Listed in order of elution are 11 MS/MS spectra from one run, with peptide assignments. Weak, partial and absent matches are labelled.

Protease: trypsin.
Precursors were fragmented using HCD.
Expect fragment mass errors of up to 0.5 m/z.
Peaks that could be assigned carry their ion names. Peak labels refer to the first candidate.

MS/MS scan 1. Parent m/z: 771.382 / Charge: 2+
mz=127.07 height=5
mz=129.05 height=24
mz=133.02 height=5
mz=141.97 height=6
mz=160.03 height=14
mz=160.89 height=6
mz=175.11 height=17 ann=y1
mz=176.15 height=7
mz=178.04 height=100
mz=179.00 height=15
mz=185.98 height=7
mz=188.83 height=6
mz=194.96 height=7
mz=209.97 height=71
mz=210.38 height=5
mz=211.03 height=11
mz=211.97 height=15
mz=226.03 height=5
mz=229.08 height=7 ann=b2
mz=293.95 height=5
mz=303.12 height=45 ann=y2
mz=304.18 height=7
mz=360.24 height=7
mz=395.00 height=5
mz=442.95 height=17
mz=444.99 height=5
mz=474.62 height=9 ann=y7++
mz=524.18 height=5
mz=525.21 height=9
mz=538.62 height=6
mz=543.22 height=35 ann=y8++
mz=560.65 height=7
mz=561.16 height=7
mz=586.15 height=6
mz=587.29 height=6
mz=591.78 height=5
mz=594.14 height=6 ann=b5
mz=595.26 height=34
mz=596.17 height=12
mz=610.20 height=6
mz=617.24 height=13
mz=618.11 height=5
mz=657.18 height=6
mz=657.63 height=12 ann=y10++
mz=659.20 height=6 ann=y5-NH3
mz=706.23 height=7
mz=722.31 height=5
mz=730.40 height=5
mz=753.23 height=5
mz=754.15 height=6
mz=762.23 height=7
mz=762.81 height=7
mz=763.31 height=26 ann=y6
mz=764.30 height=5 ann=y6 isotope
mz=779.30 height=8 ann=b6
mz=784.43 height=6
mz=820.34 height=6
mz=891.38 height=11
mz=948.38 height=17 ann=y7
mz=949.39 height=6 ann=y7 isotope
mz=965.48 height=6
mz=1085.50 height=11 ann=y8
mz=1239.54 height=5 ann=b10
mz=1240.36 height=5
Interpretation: LDLDHK[+57.0215]SEEDKR, probability 30% or LDLDHKSEED[+57.0215]KR, probability 20% or LDLDHKSEE[+57.0215]DKR, probability 15% or another sequence or form, probability 35%

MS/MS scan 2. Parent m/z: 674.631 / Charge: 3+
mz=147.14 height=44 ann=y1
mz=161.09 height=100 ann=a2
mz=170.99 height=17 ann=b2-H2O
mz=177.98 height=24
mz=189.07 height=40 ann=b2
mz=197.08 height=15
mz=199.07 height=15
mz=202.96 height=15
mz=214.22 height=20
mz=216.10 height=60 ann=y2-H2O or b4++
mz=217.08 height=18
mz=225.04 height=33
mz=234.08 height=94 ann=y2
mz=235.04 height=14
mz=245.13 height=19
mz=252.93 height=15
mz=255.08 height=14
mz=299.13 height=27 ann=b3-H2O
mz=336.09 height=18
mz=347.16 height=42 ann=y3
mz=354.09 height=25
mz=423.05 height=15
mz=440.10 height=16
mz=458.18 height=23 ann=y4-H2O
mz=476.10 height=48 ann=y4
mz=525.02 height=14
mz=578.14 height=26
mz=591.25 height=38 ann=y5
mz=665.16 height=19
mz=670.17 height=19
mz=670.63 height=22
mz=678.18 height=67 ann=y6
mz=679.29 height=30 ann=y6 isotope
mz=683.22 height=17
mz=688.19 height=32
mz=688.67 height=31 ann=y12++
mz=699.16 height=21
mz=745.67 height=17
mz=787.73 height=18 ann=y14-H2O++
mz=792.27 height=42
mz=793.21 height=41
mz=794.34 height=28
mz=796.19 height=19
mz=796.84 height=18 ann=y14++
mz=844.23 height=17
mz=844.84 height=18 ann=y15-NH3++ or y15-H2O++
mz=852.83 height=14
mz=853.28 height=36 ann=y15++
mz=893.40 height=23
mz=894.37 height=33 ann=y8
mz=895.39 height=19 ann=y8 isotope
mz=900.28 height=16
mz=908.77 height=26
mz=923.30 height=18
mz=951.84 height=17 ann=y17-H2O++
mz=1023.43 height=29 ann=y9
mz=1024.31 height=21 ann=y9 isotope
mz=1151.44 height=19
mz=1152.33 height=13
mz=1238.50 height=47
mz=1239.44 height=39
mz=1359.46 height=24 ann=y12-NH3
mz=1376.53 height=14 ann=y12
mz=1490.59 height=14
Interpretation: TSQLTDHSEETN[+0.9840]SDELSK, probability 90%

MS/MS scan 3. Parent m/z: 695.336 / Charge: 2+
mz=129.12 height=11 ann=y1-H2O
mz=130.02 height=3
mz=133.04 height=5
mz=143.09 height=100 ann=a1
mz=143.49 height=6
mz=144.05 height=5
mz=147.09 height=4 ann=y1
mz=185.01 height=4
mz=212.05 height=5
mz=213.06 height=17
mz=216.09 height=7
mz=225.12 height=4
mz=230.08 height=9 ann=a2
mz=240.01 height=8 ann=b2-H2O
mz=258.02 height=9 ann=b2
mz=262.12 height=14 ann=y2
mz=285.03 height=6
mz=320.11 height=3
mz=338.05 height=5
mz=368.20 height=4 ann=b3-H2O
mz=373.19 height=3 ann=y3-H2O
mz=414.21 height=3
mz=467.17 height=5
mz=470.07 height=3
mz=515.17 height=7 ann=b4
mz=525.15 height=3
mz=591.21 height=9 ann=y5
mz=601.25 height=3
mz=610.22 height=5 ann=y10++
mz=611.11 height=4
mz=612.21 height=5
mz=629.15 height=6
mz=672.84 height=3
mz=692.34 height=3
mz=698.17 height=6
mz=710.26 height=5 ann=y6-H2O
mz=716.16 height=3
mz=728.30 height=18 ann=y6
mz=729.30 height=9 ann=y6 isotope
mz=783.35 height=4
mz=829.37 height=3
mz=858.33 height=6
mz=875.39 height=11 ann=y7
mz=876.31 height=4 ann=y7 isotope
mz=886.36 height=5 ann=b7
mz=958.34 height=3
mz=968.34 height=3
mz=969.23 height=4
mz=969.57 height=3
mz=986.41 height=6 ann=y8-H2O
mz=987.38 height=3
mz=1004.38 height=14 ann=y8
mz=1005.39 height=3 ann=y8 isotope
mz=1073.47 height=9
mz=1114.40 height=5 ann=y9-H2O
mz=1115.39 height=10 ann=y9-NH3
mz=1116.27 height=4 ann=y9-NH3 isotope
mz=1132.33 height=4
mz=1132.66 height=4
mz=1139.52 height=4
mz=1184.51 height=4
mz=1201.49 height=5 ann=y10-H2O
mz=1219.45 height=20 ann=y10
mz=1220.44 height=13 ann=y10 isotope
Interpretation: [+57.0215]-LSQEFHSLEDK, probability 90%

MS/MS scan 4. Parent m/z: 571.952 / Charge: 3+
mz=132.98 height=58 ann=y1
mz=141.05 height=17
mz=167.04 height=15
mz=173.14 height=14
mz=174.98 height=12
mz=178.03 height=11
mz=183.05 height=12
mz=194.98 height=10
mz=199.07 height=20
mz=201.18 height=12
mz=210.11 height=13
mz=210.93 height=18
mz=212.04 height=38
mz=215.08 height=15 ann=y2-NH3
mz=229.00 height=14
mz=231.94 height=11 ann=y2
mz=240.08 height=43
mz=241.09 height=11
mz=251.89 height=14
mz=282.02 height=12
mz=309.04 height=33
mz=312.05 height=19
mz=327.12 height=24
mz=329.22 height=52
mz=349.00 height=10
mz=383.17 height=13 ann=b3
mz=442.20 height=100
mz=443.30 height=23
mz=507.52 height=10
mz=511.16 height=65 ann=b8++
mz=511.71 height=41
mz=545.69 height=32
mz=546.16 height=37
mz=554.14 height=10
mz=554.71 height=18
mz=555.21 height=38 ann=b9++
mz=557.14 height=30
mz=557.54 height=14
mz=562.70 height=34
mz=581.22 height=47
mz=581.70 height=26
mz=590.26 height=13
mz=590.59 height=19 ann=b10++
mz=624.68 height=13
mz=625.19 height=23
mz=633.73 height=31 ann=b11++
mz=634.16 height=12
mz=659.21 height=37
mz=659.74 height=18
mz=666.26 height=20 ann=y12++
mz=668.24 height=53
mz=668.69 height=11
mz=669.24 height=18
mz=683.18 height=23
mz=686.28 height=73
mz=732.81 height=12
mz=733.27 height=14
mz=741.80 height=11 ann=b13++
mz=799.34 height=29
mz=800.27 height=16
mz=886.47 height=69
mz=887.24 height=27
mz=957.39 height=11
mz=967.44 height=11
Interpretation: IRISH[+57.0215]ELDSASSEVN, probability 30% or [+57.0215]-IRISHELDSASSEVN, probability 20% or IRISHE[+57.0215]LDSASSEVN, probability 10% or IRISHELD[+57.0215]SASSEVN, probability 10% or another sequence or form, probability 30%

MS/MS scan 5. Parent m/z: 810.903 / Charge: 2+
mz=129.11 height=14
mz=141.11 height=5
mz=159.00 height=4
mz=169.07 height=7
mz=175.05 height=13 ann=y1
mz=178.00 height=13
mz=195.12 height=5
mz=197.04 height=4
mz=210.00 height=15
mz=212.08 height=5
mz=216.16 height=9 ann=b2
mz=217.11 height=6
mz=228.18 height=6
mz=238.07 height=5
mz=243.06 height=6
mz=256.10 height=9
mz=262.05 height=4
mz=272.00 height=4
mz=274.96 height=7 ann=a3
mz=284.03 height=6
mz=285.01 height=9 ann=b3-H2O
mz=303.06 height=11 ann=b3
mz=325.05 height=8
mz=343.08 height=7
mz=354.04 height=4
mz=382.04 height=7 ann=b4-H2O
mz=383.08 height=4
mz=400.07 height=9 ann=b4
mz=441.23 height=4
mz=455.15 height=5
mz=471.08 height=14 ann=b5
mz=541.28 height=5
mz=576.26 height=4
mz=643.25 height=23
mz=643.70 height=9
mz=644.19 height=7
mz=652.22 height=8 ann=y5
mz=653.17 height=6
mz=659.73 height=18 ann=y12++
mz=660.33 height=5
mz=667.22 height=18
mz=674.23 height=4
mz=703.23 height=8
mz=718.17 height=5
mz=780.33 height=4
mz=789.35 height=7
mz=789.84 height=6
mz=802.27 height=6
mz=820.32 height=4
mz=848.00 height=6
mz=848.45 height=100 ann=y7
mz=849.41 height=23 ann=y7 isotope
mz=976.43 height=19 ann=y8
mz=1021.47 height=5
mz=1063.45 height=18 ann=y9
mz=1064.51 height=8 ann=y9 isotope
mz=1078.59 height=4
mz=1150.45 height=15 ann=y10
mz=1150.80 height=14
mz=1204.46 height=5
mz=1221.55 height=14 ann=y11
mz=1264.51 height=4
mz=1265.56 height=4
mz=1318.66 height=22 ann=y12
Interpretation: [+43.0058]-GDSPASSKPVSINYR, probability 85% or another sequence or form, probability 15%

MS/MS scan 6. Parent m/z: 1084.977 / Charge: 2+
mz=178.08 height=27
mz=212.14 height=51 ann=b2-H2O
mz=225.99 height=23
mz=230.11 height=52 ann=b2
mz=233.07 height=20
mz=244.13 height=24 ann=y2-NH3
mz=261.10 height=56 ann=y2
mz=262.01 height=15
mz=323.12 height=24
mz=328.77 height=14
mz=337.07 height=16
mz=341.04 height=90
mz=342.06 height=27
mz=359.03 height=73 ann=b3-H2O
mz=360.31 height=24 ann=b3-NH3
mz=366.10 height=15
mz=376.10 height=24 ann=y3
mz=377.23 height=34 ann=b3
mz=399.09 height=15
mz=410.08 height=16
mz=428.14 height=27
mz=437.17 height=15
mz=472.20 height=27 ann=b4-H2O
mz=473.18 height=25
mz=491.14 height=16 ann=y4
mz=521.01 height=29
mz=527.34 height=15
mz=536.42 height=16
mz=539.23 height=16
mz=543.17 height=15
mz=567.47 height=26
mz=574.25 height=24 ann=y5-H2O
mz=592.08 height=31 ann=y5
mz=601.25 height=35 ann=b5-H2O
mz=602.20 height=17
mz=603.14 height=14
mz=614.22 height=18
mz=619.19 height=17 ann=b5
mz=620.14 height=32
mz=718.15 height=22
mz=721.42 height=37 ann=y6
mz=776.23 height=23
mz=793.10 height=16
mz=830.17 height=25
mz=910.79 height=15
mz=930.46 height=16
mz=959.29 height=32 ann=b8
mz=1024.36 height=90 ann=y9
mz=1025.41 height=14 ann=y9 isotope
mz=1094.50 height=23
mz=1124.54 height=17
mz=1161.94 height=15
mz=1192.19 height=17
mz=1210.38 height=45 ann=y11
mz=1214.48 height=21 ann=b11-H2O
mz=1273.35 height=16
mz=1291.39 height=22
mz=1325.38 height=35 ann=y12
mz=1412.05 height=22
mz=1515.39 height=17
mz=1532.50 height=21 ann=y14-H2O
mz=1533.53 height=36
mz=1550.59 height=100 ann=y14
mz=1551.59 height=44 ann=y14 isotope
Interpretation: QTFLEPQN[+0.9840]SVSSEETDDNK, probability 95%

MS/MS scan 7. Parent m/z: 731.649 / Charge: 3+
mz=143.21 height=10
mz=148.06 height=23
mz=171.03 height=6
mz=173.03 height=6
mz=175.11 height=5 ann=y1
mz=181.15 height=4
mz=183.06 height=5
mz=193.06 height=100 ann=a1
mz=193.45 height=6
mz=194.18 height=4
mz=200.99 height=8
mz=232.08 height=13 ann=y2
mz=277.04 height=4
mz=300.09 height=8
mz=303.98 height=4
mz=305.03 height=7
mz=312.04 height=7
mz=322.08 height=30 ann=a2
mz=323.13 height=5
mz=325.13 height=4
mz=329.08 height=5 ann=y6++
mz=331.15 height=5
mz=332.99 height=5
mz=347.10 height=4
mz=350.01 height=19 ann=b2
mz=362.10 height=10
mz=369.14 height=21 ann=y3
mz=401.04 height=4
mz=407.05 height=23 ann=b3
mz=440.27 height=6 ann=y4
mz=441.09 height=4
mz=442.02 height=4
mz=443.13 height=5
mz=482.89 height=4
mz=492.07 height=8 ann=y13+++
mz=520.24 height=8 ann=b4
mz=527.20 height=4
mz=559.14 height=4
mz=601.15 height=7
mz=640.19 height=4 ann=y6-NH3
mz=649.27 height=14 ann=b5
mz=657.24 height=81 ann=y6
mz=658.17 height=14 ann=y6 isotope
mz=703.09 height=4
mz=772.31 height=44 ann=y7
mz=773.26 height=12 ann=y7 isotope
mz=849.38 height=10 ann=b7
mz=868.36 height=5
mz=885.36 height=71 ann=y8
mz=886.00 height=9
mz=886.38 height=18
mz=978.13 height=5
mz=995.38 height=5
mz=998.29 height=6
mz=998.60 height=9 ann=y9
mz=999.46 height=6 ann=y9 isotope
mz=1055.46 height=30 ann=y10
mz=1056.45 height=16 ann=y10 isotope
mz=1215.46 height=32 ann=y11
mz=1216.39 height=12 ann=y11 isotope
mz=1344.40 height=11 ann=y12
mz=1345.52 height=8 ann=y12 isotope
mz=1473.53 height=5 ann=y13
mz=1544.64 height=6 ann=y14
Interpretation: [+57.0215]-YEGLEAEEC[+57.0215]GILDGC[+57.0215]AHGR, probability 65% or YE[+57.0215]GLEAEEC[+57.0215]GILDGC[+57.0215]AHGR, probability 5% or another sequence or form, probability 30%

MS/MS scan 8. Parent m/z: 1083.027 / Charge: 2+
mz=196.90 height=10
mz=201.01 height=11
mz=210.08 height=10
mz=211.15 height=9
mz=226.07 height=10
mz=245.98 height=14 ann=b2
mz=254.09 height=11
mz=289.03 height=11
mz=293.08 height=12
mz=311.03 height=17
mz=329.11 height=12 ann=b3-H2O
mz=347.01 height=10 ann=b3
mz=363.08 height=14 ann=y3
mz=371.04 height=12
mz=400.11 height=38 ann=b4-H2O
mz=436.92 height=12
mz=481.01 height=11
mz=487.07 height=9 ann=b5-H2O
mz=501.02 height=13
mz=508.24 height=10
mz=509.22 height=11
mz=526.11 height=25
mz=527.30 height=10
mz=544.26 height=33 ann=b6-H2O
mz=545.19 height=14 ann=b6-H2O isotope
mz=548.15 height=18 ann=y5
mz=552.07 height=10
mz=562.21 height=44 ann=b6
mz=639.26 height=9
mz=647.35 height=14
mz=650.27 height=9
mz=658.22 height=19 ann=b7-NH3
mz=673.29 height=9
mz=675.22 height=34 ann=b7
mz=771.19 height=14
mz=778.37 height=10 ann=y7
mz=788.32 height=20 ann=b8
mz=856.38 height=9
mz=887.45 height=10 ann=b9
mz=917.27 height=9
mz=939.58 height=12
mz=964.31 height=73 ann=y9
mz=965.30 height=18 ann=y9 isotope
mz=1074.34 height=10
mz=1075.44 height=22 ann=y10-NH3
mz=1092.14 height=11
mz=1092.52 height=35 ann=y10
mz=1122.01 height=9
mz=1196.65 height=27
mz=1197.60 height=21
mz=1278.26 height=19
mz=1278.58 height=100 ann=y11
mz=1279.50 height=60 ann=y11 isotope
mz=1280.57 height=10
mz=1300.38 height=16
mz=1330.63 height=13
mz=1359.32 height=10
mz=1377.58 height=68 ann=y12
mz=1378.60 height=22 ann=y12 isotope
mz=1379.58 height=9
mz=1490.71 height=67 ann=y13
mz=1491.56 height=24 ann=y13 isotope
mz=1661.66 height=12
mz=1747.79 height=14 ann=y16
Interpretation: [+57.0215]-TSTASGLLVWQGEETGQSTR, probability 55% or another sequence or form, probability 45%

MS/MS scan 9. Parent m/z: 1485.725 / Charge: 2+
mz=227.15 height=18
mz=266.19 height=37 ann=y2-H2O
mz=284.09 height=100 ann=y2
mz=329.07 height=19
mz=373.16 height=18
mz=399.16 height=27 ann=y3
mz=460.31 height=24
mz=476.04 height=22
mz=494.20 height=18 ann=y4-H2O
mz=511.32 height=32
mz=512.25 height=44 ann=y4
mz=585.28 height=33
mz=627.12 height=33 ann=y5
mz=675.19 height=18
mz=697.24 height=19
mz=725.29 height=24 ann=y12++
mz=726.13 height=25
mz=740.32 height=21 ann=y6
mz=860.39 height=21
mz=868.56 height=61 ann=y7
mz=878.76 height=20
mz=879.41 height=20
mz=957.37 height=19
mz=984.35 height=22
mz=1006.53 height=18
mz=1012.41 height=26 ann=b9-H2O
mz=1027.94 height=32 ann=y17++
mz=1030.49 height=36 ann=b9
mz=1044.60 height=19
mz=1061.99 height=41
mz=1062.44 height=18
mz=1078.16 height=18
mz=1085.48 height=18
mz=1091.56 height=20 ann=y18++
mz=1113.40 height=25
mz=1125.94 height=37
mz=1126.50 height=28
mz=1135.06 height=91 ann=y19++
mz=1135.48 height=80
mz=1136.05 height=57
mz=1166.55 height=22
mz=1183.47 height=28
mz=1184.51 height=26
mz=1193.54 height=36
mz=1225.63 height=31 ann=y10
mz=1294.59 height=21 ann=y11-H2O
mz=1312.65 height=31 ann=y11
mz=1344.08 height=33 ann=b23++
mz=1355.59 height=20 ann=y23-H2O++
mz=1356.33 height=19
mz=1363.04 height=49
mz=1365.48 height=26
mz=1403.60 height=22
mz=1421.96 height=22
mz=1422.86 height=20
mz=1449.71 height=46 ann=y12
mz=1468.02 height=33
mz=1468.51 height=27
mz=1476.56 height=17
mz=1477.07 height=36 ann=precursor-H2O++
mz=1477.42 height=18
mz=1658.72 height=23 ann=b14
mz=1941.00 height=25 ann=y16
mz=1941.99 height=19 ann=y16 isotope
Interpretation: IESQEN[+0.9840]SKLSQEFHSLEDKLDLDHK, probability 80% or IESQ[+0.9840]ENSKLSQEFHSLEDKLDLDHK, probability 10%

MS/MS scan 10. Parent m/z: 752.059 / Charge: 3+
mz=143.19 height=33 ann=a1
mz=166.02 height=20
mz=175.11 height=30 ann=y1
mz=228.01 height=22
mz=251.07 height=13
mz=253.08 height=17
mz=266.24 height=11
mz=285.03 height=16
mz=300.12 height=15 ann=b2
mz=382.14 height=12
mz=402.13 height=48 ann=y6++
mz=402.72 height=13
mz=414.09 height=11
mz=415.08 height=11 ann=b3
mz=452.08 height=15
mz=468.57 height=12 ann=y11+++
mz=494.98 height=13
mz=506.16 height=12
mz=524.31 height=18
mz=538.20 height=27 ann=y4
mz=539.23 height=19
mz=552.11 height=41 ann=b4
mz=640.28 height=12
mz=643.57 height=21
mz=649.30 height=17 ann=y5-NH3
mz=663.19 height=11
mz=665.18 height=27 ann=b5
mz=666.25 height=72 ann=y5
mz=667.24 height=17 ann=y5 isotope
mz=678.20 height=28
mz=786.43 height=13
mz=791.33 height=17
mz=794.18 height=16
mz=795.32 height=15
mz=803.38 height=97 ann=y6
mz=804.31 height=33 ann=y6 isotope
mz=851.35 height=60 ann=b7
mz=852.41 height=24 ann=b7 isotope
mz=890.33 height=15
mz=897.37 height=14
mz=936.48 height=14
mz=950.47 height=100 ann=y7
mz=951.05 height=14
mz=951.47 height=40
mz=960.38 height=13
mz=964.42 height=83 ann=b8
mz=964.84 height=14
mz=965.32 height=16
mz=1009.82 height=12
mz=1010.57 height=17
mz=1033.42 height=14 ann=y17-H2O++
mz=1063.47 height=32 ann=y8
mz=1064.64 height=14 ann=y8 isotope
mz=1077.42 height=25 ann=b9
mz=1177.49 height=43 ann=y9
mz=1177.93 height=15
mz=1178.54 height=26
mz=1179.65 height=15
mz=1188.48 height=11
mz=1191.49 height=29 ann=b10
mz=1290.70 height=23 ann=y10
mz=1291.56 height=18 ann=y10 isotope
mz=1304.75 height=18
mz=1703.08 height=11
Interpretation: [+57.0215]-LEDHLEGIINIFHQYSIR, probability 55% or LE[+57.0215]DHLEGIINIFHQYSIR, probability 15% or another sequence or form, probability 30%

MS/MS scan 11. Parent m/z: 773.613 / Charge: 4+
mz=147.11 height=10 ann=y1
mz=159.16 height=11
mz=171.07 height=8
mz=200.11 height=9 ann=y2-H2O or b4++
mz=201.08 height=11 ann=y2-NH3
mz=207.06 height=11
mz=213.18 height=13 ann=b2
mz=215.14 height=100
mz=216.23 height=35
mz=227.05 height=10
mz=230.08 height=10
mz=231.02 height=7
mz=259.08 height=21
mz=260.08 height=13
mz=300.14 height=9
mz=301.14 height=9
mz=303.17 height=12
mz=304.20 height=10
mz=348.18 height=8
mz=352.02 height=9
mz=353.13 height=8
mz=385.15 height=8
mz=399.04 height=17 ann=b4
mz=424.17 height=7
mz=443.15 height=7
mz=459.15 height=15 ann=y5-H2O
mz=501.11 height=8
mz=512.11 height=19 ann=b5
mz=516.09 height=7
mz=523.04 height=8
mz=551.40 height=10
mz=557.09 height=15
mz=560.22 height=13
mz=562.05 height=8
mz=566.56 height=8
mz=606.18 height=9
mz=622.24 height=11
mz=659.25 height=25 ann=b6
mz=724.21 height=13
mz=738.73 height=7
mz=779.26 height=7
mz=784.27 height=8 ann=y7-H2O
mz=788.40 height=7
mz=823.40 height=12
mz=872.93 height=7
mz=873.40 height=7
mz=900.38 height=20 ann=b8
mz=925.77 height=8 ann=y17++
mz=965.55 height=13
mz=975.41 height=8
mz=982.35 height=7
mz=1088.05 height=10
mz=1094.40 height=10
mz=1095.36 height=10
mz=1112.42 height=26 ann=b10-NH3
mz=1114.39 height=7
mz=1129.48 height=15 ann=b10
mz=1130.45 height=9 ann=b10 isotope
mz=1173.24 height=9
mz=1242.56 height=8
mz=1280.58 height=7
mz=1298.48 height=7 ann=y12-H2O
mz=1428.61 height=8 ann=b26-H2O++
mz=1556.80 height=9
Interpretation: DPEGLFLQDNIVAEFSVDENGH[+57.0215]MSATAK, probability 10% or DPEGLFLQDNIVAEFSVDENGHM[+57.0215]SATAK, probability 10% or DPEGLFLQDNIVAE[+57.0215]FSVDENGHMSATAK, probability 5% or DPEGLFLQDNIVAEFSVD[+57.0215]ENGHMSATAK, probability 5% or another sequence or form, probability 70%